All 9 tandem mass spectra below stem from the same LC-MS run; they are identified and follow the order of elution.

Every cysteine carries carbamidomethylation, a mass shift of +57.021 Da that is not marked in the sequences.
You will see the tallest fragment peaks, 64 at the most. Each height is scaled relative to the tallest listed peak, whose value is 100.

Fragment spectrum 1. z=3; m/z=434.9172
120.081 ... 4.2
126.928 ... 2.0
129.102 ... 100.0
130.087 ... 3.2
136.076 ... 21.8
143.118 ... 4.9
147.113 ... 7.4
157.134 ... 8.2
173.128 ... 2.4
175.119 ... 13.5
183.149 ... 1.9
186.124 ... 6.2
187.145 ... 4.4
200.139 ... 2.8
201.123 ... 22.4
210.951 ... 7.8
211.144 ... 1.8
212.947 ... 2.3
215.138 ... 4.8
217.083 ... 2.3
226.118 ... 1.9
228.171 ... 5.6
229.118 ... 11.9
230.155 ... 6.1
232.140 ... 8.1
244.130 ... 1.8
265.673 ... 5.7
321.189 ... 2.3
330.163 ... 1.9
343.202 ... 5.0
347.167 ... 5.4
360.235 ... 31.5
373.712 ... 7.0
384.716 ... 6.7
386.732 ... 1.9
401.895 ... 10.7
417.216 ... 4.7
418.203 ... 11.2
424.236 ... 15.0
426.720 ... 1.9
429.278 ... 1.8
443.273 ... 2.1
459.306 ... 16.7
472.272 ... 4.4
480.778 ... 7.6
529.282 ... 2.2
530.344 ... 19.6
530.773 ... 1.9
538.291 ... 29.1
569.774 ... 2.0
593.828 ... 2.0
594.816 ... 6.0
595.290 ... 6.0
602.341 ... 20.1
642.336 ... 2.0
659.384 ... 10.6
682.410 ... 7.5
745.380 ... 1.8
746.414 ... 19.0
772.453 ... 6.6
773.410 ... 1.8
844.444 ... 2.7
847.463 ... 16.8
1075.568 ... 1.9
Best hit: VKDLTSEAVGKR
P(correct): 0.99
Modifications: none | Share of listed intensity explained: 56% | Cleavages seen: 10 of 11
Peak identities: 360.235 (y3); 538.291 (y10 2+); 201.123 (internal DL-CO); 602.341 (y11 2+); 530.344 (y5); 746.414 (y7); 847.463 (y8); 459.306 (y4); 424.236 (y8 2+); 175.119 (y1); 229.118 (internal DL); 401.895 (y11 3+); 659.384 (y6); 480.778 (y9 2+); 373.712 (y7 2+); 186.124 (internal GK); 230.155 (y4 2+); 265.673 (y5 2+); 228.171 (b2); 343.202 (b3); 215.138 (internal LT); 472.272 (y9-NH3 2+); 187.145 (internal LT-CO); 844.444 (b8); 217.083 (internal SE); 321.189 (y6-H2O 2+); 529.282 (y10-H2O 2+); 593.828 (y11-NH3 2+); 1075.568 (y10); 773.410 (b7); 244.130 (internal KD); 211.144 (b2-NH3)

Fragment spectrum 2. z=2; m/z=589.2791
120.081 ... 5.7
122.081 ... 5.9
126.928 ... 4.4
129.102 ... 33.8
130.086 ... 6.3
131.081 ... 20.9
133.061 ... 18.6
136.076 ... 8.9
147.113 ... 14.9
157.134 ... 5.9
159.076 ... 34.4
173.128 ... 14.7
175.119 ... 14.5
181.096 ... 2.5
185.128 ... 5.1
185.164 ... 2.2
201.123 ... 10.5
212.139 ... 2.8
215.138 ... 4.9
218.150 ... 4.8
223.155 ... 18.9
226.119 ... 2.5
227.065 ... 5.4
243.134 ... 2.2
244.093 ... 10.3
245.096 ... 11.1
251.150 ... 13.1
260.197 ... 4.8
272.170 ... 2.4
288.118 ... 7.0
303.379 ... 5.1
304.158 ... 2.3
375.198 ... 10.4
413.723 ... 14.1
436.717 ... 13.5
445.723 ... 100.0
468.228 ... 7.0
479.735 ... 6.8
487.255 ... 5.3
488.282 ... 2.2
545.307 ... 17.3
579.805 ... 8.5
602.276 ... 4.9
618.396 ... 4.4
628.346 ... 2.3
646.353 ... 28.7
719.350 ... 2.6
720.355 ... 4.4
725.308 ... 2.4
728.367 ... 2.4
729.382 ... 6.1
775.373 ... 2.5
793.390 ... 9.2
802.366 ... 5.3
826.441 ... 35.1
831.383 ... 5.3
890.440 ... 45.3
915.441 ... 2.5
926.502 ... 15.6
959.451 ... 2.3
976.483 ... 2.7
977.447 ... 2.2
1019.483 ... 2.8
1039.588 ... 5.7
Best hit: SAEPM[+15.9949]TGIAER
P(correct): 0.99
Modifications: oxidation on M5 | Share of listed intensity explained: 56% | Cleavages seen: 9 of 10
Peak identities: 445.723 (y8 2+); 890.440 (y8); 826.441 (y8-CH4SO); 159.076 (b2); 646.353 (y6); 131.081 (a2); 545.307 (y5); 175.119 (y1); 413.723 (y8-CH4SO 2+); 436.717 (y8-H2O 2+); 245.096 (internal PM[+15.9949]); 375.198 (y3); 793.390 (y7); 288.118 (b3); 157.134 (internal IA-CO); 185.128 (internal IA); 1019.483 (y9); 775.373 (y7-H2O); 628.346 (y6-H2O); 304.158 (y2); 488.282 (y4)

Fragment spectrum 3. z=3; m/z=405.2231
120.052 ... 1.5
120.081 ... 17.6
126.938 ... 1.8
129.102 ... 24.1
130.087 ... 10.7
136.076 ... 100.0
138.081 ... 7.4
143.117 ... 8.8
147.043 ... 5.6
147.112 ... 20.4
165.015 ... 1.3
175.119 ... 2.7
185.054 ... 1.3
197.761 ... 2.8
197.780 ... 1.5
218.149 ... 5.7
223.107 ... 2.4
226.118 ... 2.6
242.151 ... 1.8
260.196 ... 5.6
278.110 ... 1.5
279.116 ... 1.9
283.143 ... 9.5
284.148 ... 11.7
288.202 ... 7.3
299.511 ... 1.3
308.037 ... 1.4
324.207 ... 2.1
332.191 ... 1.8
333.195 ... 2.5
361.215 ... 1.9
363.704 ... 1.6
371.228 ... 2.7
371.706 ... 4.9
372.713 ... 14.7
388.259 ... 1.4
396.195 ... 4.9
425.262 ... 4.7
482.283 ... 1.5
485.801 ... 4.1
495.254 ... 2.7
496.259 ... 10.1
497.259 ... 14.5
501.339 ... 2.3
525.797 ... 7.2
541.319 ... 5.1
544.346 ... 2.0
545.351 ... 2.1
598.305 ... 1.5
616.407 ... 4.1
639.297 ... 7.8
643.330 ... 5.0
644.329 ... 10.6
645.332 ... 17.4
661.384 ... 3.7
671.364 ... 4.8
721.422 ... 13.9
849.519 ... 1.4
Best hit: YSNKGYIQIK
P(correct): 0.99
Modifications: none | Share of listed intensity explained: 48% | Cleavages seen: 8 of 9
Peak identities: 136.076 (imm. Y); 129.102 (y1-H2O); 147.112 (y1); 721.422 (y6); 130.087 (y1-NH3); 525.797 (y9 2+); 260.196 (y2); 425.262 (y7 2+); 371.228 (y3-NH3); 223.107 (a2); 501.339 (y4); 361.215 (y6 2+); 242.151 (internal IQ); 482.283 (y8 2+); 849.519 (y7); 388.259 (y3)

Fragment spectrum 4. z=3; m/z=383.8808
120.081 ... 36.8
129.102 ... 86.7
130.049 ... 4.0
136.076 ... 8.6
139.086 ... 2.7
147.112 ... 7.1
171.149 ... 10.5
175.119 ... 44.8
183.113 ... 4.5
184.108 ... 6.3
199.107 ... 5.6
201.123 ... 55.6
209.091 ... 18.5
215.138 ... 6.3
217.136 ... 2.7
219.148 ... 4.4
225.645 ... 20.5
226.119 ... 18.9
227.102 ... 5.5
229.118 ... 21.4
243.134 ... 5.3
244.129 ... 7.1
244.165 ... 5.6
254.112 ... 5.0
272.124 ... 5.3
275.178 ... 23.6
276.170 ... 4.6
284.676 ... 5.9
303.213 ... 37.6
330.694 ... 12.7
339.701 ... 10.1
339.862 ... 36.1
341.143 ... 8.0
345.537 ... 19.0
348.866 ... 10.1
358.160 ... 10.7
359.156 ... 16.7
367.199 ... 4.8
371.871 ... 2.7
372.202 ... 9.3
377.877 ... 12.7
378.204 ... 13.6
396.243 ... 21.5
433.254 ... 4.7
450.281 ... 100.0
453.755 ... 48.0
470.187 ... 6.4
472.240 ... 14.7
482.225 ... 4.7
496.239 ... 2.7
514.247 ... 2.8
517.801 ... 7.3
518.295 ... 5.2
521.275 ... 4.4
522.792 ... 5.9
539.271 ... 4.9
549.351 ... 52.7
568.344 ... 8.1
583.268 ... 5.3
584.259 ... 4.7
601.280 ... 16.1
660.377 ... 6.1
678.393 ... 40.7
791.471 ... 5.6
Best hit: DKDLEVFKR
P(correct): 0.99
Modifications: none | Share of listed intensity explained: 71% | Cleavages seen: 8 of 8
Peak identities: 450.281 (y3); 201.123 (internal DL-CO); 549.351 (y4); 453.755 (y7 2+); 175.119 (y1); 678.393 (y5); 303.213 (y2); 120.081 (imm. F); 275.178 (y4 2+); 396.243 (y6 2+); 229.118 (internal DL); 225.645 (y3 2+); 345.537 (y8 3+); 226.119 (b2-H2O); 359.156 (b3); 601.280 (b5); 472.240 (b4); 378.204 (prec-NH3 3+); 330.694 (y5-H2O 2+); 377.877 (prec-H2O 3+); 358.160 (internal DLE); 339.701 (y5 2+); 341.143 (b3-H2O); 517.801 (y8 2+); 244.129 (b2); 215.138 (internal LE-CO); 660.377 (y5-H2O); 791.471 (y6); 227.102 (b2-NH3); 583.268 (b5-H2O); 243.134 (internal LE); 584.259 (b5-NH3); 433.254 (y3-NH3); 276.170 (internal FK)

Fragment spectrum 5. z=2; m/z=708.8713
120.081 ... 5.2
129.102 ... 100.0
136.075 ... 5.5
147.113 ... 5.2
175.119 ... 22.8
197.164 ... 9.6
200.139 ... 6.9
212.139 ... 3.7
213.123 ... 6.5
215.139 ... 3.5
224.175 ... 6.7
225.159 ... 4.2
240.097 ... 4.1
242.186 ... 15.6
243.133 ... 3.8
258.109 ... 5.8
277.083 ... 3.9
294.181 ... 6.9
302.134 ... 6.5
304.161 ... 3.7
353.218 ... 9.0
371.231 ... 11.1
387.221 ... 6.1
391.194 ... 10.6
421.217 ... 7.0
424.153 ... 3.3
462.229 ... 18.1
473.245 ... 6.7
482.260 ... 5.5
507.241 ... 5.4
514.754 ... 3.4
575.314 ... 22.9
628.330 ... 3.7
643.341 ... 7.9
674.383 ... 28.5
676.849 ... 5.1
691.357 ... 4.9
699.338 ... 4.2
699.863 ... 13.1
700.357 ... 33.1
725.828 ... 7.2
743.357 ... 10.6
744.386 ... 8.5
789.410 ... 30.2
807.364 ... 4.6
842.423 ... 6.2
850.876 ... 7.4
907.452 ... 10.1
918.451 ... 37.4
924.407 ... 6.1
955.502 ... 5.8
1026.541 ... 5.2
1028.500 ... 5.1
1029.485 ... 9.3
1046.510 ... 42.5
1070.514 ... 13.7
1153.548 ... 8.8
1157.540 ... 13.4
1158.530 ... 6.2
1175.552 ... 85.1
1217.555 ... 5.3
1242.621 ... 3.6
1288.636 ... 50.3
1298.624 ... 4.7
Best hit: KLEQEDVLASER
P(correct): 0.99
Modifications: none | Share of listed intensity explained: 65% | Cleavages seen: 11 of 11
Peak identities: 1175.552 (y10); 1288.636 (y11); 1046.510 (y9); 918.451 (y8); 700.357 (prec-NH3 2+); 789.410 (y7); 674.383 (y6); 575.314 (y5); 175.119 (y1); 462.229 (y4); 242.186 (b2); 1157.540 (y10-H2O); 699.863 (prec-H2O 2+); 371.231 (b3); 743.357 (b6); 391.194 (y3); 1029.485 (y9-NH3); 353.218 (b3-H2O); 224.175 (b2-H2O); 842.423 (b7); 1158.530 (y10-NH3); 258.109 (internal EQ); 955.502 (b8); 482.260 (b4-NH3); 1026.541 (b9); 1028.500 (y9-H2O); 225.159 (b2-NH3); 240.097 (internal EQ-H2O); 243.133 (internal LE); 628.330 (b5); 304.161 (y2); 1242.621 (b11); 215.139 (internal LE-CO); 514.754 (y9-H2O 2+)
Likely interfering peptide: AKM[+15.9949]YYTPEIER, charge 2, m/z 708.84; its peaks: 200.139 (b2); 643.341 (y5); 744.386 (y6); 907.452 (y7); 1070.514 (y8); 1217.555 (y9)

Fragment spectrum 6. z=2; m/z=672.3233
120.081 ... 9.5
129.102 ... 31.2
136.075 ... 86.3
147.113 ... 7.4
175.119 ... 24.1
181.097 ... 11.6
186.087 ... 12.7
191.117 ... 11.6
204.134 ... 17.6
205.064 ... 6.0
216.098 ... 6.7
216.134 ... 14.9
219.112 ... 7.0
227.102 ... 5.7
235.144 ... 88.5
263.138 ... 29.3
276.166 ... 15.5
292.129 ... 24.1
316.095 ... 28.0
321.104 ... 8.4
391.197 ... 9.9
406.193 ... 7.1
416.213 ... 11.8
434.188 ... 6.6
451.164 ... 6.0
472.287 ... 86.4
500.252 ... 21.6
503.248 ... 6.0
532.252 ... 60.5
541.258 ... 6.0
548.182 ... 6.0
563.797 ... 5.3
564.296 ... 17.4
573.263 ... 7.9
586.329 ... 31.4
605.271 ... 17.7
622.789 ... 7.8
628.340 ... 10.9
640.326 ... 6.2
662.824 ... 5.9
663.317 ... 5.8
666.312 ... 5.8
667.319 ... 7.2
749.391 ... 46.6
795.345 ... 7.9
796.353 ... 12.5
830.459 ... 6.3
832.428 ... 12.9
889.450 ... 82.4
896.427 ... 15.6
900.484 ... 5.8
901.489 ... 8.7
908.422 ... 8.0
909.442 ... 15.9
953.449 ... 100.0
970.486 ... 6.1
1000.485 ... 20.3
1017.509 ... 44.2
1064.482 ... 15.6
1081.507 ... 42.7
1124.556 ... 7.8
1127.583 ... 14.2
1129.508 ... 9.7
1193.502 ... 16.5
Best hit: VYQGM[+15.9949]YNPVTR
P(correct): 0.99
Modifications: oxidation on M5 | Share of listed intensity explained: 66% | Cleavages seen: 9 of 10
Peak identities: 953.449 (y8); 235.144 (a2); 472.287 (y4); 136.075 (imm. Y); 889.450 (y8-CH4SO); 532.252 (y9-H2O 2+); 749.391 (y6); 1017.509 (y9-CH4SO); 1081.507 (y9); 586.329 (y5); 263.138 (b2); 175.119 (y1); 292.129 (internal YQ); 896.427 (y7); 1064.482 (y9-NH3); 276.166 (y2); 832.428 (y7-CH4SO); 186.087 (internal QG); 391.197 (b3); 622.789 (y10 2+); 640.326 (prec-CH4SO 2+); 205.064 (internal GM[+15.9949]); 541.258 (y9 2+); 663.317 (prec-H2O 2+)

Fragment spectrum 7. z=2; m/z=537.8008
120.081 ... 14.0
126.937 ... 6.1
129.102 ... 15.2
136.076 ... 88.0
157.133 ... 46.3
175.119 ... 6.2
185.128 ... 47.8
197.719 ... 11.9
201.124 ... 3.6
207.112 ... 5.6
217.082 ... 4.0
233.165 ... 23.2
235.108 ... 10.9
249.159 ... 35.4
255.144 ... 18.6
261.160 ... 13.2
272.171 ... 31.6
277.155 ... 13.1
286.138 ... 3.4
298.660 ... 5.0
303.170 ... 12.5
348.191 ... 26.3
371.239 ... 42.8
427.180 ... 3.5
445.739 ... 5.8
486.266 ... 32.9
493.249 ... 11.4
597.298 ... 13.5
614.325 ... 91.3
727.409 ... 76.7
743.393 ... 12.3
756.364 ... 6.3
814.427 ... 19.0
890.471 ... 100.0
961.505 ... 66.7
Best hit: IAYLQDVPR
P(correct): 0.99
Modifications: none | Share of listed intensity explained: 83% | Cleavages seen: 8 of 8
Peak identities: 890.471 (y7); 614.325 (y5); 136.076 (imm. Y); 727.409 (y6); 961.505 (y8); 185.128 (b2); 157.133 (a2); 371.239 (y3); 249.159 (internal YL-CO); 486.266 (y4); 272.171 (y2); 348.191 (b3); 255.144 (y2-NH3); 597.298 (y5-NH3); 277.155 (internal YL); 235.108 (internal AY); 175.119 (y1); 445.739 (y7 2+); 207.112 (internal AY-CO); 298.660 (y5-H2O 2+)

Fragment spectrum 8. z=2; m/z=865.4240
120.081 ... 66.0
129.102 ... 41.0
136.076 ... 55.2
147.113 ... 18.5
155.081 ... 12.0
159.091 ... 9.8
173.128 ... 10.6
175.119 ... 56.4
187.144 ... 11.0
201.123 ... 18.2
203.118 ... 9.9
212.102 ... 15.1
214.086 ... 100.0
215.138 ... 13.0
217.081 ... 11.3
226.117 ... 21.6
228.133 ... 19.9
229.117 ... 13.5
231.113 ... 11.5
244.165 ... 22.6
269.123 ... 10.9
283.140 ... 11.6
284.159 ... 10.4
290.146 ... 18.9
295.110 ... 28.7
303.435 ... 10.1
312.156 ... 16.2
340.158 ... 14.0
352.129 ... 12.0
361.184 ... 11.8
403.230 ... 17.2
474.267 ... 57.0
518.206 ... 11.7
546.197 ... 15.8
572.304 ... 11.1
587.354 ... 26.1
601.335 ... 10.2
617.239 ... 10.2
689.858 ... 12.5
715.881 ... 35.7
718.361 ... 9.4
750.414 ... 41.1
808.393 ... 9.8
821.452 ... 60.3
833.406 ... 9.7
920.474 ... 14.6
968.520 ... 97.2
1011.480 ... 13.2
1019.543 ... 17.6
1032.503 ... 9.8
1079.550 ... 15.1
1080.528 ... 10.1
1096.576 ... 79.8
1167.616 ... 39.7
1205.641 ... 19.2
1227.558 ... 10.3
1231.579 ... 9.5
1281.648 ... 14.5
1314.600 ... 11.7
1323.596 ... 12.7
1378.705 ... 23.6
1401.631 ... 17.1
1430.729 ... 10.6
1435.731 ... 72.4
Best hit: FM[+15.9949]GPNAQFAYIALDR
P(correct): 0.99
Modifications: oxidation on M2 | Share of listed intensity explained: 60% | Cleavages seen: 13 of 14
Peak identities: 968.520 (y8); 1096.576 (y9); 1435.731 (y13); 120.081 (imm. F); 821.452 (y7); 474.267 (y4); 175.119 (y1); 136.076 (imm. Y); 750.414 (y6); 1167.616 (y10); 295.110 (b2); 587.354 (y5); 1378.705 (y12); 290.146 (y2); 201.123 (internal LD-CO); 403.230 (y3); 546.197 (b5-NH3); 1079.550 (y9-NH3); 212.102 (internal PN); 1281.648 (y11); 229.117 (internal LD); 689.858 (y12 2+); 155.081 (internal GP); 352.129 (b3); 283.140 (internal PNA); 231.113 (b2-CH4SO); 269.123 (internal GPN); 617.239 (b6-NH3)

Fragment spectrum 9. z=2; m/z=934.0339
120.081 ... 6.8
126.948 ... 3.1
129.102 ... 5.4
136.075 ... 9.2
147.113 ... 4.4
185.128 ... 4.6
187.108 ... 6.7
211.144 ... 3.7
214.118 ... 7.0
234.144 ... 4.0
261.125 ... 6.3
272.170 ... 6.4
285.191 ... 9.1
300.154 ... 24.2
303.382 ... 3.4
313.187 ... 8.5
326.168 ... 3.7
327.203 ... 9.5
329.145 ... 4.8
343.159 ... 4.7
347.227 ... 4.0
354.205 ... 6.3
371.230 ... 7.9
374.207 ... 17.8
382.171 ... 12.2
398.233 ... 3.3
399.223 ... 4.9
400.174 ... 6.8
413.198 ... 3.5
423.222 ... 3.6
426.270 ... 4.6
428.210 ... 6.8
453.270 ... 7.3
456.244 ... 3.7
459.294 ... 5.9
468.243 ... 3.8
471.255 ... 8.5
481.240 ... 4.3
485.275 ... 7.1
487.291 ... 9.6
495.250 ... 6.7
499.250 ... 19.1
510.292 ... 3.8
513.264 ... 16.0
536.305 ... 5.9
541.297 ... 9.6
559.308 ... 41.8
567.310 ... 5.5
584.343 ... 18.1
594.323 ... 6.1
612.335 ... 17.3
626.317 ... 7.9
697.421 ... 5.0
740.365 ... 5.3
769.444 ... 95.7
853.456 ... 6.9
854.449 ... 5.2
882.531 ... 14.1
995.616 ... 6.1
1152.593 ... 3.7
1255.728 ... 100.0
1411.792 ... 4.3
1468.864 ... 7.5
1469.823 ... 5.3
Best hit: IADVGGVPYLIPLPDLSK
P(correct): 0.99
Modifications: none | Share of listed intensity explained: 72% | Cleavages seen: 13 of 17
Peak identities: 1255.728 (y11); 769.444 (y7); 559.308 (y5); 300.154 (b3); 584.343 (a7); 374.207 (internal PYL); 612.335 (b7); 513.264 (b6); 882.531 (y8); 541.297 (y5-H2O); 487.291 (internal PYLI); 136.075 (imm. Y); 313.187 (internal VGGV); 371.230 (a4); 485.275 (a6); 214.118 (internal VGG); 495.250 (b6-H2O); 261.125 (internal PY); 995.616 (y9); 594.323 (b7-H2O); 536.305 (internal PLPDL); 129.102 (y1-H2O); 854.449 (b9-H2O); 399.223 (b4); 329.145 (internal DVGG); 343.159 (internal ADVG); 185.128 (b2); 147.113 (y1); 234.144 (y2); 347.227 (y3); 456.244 (b5); 326.168 (internal LPD); 211.144 (internal IP); 423.222 (internal PLPD)

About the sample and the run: Proteolysis was carried out with trypsin. The fragmentation method was HCD.